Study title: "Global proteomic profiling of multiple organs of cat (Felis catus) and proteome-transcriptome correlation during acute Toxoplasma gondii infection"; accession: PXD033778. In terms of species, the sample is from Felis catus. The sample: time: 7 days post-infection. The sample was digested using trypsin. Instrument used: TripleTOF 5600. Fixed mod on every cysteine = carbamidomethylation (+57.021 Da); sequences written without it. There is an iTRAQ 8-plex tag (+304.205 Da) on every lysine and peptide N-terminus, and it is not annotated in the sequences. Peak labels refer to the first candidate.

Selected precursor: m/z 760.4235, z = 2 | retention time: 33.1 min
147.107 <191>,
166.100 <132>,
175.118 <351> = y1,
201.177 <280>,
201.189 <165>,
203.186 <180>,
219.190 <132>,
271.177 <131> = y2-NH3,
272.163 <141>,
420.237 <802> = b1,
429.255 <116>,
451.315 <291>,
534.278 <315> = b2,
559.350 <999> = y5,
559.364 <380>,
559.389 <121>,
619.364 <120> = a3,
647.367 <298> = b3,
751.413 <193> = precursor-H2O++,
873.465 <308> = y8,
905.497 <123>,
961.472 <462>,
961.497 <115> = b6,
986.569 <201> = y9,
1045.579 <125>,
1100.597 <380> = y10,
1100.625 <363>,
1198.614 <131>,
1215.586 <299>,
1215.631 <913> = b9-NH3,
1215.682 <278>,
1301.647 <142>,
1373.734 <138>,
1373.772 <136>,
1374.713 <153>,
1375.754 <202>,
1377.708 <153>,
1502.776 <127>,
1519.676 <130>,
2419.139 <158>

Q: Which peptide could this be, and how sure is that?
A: {"DNLAQDLGTLR": "99%"}

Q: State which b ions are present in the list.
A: b1, b2, b3 and b6.